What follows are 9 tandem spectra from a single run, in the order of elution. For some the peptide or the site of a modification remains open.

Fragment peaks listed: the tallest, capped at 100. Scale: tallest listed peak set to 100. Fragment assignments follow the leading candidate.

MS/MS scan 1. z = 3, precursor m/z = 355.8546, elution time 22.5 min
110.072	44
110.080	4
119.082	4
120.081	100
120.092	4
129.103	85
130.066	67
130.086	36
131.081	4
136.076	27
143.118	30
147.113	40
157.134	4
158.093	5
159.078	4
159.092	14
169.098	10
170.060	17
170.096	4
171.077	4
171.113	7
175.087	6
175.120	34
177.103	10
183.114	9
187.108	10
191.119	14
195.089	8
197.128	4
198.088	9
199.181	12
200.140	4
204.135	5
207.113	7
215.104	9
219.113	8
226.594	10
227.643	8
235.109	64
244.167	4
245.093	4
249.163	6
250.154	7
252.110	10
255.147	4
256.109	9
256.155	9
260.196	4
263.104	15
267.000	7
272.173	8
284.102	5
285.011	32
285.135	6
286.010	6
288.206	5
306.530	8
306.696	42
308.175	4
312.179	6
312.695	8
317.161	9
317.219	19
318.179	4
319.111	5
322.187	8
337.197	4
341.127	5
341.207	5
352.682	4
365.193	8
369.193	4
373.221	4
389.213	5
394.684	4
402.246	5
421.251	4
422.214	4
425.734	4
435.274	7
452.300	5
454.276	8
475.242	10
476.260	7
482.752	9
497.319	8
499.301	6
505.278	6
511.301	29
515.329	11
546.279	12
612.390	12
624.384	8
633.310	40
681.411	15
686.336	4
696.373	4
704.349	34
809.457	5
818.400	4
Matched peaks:
147.113  y1 +K
260.196  y2 +I
317.219  y3 +G
454.276  y4 +H
227.643  y4++
511.301  y5 +G
256.155  y5++
624.384  y6 +I
312.695  y6++
681.411  y7 +G
341.207  y7++
482.752  y9++ +N[-17.0265]W
129.103  y1-H2O
130.086  y1-NH3
425.734  y8-NH3++
394.684  b8-H2O++
171.077  a2
252.110  int. GHG
308.175  int. IGH
341.127  int. N[-17.0265]WG
365.193  int. GIGH
110.072  immonium H
159.092  immonium W
Interpretation: TN[-17.0265]WGIGHGIK (toss-up)

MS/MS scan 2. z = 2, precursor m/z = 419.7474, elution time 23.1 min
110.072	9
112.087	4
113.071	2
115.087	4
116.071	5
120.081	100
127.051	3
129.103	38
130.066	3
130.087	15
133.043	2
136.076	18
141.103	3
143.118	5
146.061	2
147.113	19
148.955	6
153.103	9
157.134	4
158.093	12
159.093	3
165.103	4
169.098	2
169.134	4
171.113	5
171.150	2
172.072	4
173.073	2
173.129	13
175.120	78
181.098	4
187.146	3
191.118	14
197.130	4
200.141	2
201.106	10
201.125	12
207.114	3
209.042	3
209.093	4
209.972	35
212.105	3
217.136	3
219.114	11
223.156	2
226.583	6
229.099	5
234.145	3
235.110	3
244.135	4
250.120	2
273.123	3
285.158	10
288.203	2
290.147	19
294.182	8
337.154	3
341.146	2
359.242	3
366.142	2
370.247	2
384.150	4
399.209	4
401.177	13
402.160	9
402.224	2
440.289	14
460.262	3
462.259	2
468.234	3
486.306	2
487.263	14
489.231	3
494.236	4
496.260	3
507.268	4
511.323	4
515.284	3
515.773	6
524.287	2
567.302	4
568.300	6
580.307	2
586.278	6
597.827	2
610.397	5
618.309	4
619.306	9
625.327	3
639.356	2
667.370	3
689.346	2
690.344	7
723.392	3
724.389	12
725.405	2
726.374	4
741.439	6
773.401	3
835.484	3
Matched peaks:
147.113  y1 +K
440.289  y4 +PPV
511.323  y5 +A
610.397  y6 +V
741.439  y7 +M
229.099  b2 +PM
399.209  b4 +VA
496.260  b5 +P
129.103  y1-H2O
130.087  y1-NH3
201.106  a2
Interpretation: PMVAPPVK (very likely)
Matched intensity: 16%
Stretches of unproven order: P6-V7

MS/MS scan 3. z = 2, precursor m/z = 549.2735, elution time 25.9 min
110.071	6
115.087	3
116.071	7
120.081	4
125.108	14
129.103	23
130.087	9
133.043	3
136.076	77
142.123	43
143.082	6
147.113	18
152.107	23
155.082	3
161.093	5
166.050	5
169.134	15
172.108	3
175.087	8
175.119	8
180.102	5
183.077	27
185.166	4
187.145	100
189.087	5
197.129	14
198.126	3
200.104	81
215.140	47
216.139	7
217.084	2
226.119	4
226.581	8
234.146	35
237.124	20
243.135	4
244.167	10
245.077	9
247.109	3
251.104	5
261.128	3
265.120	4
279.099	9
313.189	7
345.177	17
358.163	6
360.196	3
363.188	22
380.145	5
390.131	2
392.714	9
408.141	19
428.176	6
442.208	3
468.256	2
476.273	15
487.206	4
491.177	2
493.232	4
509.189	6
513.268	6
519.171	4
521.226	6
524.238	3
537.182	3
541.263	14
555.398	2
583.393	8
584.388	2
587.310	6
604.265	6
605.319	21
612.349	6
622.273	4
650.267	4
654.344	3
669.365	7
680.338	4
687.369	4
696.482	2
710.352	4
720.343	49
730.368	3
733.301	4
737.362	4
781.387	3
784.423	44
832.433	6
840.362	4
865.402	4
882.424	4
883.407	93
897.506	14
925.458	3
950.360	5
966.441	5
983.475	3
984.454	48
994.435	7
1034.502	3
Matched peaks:
147.113  y1 +K
234.146  y2 +S
363.188  y3 +Q[+0.9840]
476.273  y4 +I
605.319  y5 +E
720.343  y6 +D
883.407  y7 +Y
442.208  y7++
984.454  y8 +T
215.140  b2 +LT
493.232  b4 +YD
622.273  b5 +E
129.103  y1-H2O
130.087  y1-NH3
345.177  y3-H2O
587.310  y5-H2O
865.402  y7-H2O
966.441  y8-H2O
197.129  b2-H2O
360.196  b3-H2O
604.265  b5-H2O
187.145  a2
189.087  int. Q[+0.9840]S-CO
217.084  int. Q[+0.9840]S
237.124  int. TY-CO
243.135  int. EI
245.077  int. DE
247.109  int. TY-H2O
251.104  int. YD-CO
265.120  int. TY
279.099  int. YD
358.163  int. DEI
380.145  int. TYD
390.131  int. YDE-H2O
408.141  int. YDE
487.206  int. DEIQ[+0.9840]
509.189  int. TYDE
521.226  int. YDEI
136.076  immonium Y
Interpretation: LTYDEIQ[+0.9840]SK (near certain)
Matched intensity: 59%
Stretches of unproven order: none

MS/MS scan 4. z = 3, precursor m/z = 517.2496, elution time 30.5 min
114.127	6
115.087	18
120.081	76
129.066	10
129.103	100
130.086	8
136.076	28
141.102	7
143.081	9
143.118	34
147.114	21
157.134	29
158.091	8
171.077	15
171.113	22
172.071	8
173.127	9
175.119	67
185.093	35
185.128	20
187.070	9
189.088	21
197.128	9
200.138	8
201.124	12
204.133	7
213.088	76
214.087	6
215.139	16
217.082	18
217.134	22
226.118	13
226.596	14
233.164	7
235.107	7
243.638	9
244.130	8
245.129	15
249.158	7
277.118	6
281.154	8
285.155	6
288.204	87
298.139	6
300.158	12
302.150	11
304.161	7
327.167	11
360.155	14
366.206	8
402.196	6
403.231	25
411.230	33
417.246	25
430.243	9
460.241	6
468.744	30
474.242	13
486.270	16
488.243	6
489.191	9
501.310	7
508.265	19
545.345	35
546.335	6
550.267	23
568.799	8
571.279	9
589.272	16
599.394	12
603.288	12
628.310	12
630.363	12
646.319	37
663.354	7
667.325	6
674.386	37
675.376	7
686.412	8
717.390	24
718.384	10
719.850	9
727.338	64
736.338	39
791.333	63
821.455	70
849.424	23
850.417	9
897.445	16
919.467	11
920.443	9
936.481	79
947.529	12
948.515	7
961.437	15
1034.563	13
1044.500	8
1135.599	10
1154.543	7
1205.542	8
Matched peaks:
175.119  y1 +R
288.204  y2 +L
403.231  y3 +D
550.267  y4 +M[+15.9949]
791.333  y7 +N[-17.0265]GS
961.437  y9 +GI
1205.542  y11 +PF
603.288  y11++
667.325  y12++ +K
217.082  b2 +TD
646.319  b6
158.091  y1-NH3
486.270  y4-CH4SO
727.338  y7-CH4SO
897.445  y9-CH4SO
327.167  b3-H2O
571.279  b5-H2O
628.310  b6-H2O
189.088  a2
302.150  int. PFG
430.243  int. KPFG
120.081  immonium F
Interpretation: TDKPFGIN[-17.0265]GSM[+15.9949]DLR (likely)

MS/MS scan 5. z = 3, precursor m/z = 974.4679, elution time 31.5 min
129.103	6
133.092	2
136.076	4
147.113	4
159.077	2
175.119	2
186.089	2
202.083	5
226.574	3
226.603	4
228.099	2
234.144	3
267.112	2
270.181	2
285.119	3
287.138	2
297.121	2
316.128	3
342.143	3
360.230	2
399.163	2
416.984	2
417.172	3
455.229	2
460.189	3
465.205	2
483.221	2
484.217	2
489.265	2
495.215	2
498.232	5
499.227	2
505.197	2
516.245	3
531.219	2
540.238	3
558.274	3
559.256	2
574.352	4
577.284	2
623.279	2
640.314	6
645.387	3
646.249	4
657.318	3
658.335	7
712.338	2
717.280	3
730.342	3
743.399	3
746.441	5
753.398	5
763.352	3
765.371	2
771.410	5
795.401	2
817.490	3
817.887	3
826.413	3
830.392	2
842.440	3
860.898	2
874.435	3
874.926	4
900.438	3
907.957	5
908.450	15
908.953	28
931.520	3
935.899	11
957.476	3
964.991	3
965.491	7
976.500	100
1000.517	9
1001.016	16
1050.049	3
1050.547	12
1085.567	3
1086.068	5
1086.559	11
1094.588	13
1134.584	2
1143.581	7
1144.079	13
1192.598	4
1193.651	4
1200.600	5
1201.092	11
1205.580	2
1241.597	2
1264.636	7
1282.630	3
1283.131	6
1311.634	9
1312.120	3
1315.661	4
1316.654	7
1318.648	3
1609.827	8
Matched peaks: nothing assigned
Interpretation: no confident match

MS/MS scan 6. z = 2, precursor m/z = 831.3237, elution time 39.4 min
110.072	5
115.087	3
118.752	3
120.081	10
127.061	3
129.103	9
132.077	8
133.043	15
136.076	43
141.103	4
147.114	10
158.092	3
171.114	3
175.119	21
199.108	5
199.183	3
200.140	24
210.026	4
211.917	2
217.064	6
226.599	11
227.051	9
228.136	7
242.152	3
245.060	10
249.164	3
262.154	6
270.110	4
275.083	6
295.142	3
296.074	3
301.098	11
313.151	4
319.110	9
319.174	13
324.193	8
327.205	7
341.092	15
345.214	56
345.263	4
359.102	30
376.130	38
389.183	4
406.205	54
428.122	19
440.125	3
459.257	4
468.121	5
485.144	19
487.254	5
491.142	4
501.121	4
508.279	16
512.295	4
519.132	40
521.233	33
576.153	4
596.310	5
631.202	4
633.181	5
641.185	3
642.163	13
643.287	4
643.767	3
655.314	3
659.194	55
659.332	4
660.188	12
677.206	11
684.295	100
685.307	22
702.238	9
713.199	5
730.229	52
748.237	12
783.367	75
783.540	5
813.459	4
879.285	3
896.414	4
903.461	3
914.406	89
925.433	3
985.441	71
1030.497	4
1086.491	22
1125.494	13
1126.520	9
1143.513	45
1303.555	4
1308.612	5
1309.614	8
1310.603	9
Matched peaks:
175.119  y1 +R
262.154  y2 +S
319.174  y3 +G
406.205  y4 +S
521.233  y5 +D
684.295  y6 +Y
783.367  y7 +V
914.406  y8 +M
985.441  y9 +A
1086.491  y10 +T
1143.513  y11 +G
1303.555  y12 +C[+57.0215]
245.060  b2 +C[+39.9949]T
359.102  b3 +N
519.132  b4 +C[+57.0215]
576.153  b5 +G
677.206  b6 +T
748.237  b7 +A
879.285  b8 +M
158.092  y1-NH3
389.183  y4-NH3
1125.494  y11-H2O
643.767  y12-NH3++
227.051  b2-H2O
341.092  b3-H2O
501.121  b4-H2O
659.194  b6-H2O
730.229  b7-H2O
217.064  a2
491.142  a4
275.083  int. NC[+57.0215]
301.098  int. C[+57.0215]GT-H2O
319.110  int. C[+57.0215]GT
376.130  int. TNC[+57.0215]
133.043  immonium C(cam)
136.076  immonium Y
Interpretation: C[+39.9949]TNC[+57.0215]GTAMVYDSGSR (likely)

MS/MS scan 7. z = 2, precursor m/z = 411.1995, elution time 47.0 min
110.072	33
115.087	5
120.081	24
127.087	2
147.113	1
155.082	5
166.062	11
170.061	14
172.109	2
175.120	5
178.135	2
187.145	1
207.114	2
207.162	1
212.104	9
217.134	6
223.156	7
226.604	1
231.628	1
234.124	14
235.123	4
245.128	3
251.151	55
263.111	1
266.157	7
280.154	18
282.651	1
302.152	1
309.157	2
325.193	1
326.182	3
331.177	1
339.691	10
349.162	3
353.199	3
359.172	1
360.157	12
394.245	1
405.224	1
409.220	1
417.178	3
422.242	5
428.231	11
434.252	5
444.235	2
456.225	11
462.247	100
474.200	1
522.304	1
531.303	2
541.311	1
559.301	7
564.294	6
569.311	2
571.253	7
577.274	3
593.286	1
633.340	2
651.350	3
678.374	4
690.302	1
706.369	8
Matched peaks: nothing assigned
Interpretation: none found

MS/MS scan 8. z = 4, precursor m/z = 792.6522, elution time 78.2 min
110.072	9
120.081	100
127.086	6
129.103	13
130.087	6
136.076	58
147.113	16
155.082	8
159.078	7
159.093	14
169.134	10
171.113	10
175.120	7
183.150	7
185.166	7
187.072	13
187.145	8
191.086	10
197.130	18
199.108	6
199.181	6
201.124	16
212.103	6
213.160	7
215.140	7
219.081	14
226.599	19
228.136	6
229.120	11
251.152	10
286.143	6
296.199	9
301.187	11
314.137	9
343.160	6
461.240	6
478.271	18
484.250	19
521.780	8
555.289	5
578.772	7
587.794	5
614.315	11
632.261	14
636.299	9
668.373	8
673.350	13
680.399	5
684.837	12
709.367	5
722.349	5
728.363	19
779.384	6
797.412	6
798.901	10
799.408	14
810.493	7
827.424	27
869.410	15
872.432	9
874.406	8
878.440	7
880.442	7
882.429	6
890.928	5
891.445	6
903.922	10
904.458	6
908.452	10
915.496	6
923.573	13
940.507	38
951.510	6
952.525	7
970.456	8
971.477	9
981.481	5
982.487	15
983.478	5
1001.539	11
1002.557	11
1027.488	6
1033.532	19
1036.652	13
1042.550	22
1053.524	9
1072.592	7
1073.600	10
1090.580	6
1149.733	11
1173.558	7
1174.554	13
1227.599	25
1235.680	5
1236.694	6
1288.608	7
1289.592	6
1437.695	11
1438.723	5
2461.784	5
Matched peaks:
175.120  y1 +R
1042.550  y9
521.780  y9++
212.103  b5+++
880.442  b7 +FV
684.837  b11++
798.901  b13++ +ID
872.432  b14++ +F
981.481  b16++ +AF
728.363  y6-NH3
827.424  y7-NH3
891.445  y15-NH3++
461.240  int. YPTV
110.072  immonium H
120.081  immonium F
136.076  immonium Y
799.408  b13++ M+1
Interpretation: RNPHEFVPYVEIDFAFYPTVDVLQDR selected as M+1 (likely)

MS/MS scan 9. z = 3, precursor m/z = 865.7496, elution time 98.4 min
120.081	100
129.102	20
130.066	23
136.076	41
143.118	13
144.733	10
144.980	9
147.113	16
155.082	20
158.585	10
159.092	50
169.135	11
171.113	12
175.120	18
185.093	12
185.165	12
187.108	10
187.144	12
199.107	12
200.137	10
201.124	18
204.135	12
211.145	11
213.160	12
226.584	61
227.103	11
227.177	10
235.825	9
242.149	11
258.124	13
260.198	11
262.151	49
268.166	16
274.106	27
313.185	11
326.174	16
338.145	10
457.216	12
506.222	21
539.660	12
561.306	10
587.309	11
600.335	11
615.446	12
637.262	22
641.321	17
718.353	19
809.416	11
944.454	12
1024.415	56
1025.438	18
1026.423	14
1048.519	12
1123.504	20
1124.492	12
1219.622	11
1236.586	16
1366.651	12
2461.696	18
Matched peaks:
175.120  y1 +R
262.151  y2 +S
506.222  y4 +ED
637.262  y5 +M
1024.415  y8 +C[+57.0215]NL
1123.504  y9 +V
1236.586  y10 +L
274.106  b3 +TGD
587.309  b6 +LSL
718.353  b7 +M
944.454  b9 +PE
326.174  int. PEV
457.216  int. MPEV
641.321  int. PEVSVE
Interpretation: TGDLSLMPEVSVELVC[+57.0215]NLMEDSR selected as M+1 (near certain)
Matched intensity: 29%
Stretches of unproven order: T1-D3, L4-L6, P8-E9, V10-E13, C16-L18, E20-D21

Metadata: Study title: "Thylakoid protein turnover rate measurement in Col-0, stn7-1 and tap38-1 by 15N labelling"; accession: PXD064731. Biological source: Arabidopsis thaliana. Experimental condition: strain: Col-0; genotype: wild type; treatment: 15N metabolic labelling. The proteins had been digested by trypsin. The instrument was Orbitrap Exploris 240, and the fragmentation method was HCD.